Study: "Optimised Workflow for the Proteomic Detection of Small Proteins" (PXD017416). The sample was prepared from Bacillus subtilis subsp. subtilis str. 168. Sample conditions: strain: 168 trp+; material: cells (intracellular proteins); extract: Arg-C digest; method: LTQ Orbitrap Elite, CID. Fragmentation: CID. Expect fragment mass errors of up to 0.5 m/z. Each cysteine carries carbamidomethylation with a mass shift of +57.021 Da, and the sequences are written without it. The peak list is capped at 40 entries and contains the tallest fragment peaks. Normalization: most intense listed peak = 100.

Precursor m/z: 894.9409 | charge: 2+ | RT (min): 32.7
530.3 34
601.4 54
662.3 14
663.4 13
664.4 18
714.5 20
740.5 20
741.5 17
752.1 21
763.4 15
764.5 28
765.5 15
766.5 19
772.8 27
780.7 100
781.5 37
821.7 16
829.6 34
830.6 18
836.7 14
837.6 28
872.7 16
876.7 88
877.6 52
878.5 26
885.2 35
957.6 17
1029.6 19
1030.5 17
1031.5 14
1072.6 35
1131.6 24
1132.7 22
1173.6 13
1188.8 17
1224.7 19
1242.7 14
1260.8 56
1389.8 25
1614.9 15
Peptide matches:
1) ANTLESTDQDIANQIR - confident, 99%
Modifications: none
Precursor error: +1.3 ppm
Intensity explained: 34%
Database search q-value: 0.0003
Organism: Bacillus subtilis
Termini: one end was not made by the enzyme
Stretches of unproven order: A1-T3, N13-I15
Assigned peaks: [(530.3, "y4"), (601.4, "y5"), (714.5, "y6"), (752.1, "y13^2"), (829.6, "y7"), (830.6, "y7 M+1"), (957.6, "y8"), (1072.6, "y9"), (1173.6, "y10"), (1188.8, "b11"), (1242.7, "b12-NH3 or y11-H2O"), (1260.8, "y11"), (1389.8, "y12"), (1614.9, "b15")]